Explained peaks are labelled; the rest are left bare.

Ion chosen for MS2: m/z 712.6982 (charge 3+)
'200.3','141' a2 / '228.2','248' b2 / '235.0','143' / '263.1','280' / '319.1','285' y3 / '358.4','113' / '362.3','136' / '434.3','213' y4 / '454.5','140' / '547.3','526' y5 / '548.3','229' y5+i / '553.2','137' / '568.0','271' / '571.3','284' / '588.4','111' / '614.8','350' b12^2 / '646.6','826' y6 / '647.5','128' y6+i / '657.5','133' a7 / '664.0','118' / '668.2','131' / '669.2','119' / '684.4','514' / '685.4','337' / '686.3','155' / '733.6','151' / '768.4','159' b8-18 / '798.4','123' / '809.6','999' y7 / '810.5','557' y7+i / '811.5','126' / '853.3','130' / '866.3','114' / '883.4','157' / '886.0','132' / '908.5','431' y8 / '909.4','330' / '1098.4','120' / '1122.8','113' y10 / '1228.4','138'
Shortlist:
1. NIAESAVTIDDVVYVIDSGR - 99%
Modified residues: none
Monoisotopic mass: 2135.0746 Da
Mass error: -0.9 ppm
Intensity explained: 54%
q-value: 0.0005
Neutral mass: 2135.073 Da

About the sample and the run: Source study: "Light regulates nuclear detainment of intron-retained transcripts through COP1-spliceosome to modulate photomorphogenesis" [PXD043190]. The biological source of the sample is Arabidopsis thaliana. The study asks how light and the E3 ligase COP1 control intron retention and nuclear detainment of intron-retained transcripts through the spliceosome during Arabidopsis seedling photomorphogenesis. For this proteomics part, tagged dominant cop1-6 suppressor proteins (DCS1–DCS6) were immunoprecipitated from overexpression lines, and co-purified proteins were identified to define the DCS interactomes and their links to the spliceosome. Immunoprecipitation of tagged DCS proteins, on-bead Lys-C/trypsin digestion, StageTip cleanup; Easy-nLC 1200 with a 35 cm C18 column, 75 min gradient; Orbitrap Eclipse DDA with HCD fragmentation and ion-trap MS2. Sample details: genotype: DCS6 overexpression (YFP tag); treatment: immunoprecipitation bait DCS6 (YFP tag). enzyme=trypsin. Fragmentation used: HCD. Fragment m/z values are accurate only to about 0.5.